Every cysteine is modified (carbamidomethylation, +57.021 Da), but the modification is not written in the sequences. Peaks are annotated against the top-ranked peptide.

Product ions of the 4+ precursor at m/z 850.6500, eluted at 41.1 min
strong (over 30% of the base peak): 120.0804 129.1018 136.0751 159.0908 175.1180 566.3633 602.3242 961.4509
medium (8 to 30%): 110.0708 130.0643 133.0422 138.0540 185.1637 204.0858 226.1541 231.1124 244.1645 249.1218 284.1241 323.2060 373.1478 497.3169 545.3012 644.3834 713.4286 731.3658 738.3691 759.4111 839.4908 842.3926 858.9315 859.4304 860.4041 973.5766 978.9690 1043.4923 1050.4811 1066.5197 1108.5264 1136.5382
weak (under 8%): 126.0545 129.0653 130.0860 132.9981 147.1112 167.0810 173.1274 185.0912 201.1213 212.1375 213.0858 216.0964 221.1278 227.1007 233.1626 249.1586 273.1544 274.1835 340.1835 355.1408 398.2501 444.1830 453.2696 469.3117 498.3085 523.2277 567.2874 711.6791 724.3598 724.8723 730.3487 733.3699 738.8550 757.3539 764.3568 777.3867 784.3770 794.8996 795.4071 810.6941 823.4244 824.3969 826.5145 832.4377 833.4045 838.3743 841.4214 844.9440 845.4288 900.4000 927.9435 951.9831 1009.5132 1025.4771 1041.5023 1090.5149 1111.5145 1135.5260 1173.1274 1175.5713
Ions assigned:
y1 175.1180
y2 274.1835
y5 545.3012
y5(2+) 273.1544
y6 602.3242
y7 731.3658
y8 860.4041
y9 961.4509
y10 1108.5264
b3 398.2501
b4 497.3169
b4(2+) 249.1586
b5 644.3834
b6 759.4111
b12(2+) 738.3691
b13(2+) 794.8996
b14(2+) 823.4244
b15(2+) 858.9315
b16(2+) 951.9831
b18(2+) 1066.5197
y8-18 842.3926
y10-18 1090.5149
int(GA) 129.0653
int(PS-18) 167.0810
int(PS) 185.0912
int(FT-28) 221.1278
int(FT-18) 231.1124
int(FT) 249.1218
int(EGP) 284.1241
int(GEW-18) 355.1408
int(GEW) 373.1478
imm. F 120.0804
imm. C(cam) 133.0422
imm. W 159.0908
b13(2+) 13C 795.4071
b15(2+) 13C 859.4304
Hits:
#1 RIQVFDKDTGEWLGAWN[Deamidated]NCFTEEGPSSVR (low)
#2 RIQVFDKDTGEWLGAWNN[Deamidated]CFTEEGPSSVR (very low)
#3 RIQVFDKDTGEWLGAWNNCFTEEGPSSVR at M+1 (very low)
Source protein: NHL repeat-containing protein 3 (NHLRC3, Q5JS37); Location: 236-264; Species: Homo sapiens

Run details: Sample source (organism): Homo sapiens. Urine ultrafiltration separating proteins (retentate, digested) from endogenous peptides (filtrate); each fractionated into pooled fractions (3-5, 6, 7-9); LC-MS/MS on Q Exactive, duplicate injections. Sample conditions: material: urine; clinical group: healthy; extract: protein fraction (ultrafiltration retentate, digested); fraction: fraction 7-9; method: LC-MS/MS, Q Exactive. Tandem mass spectra were obtained by HCD.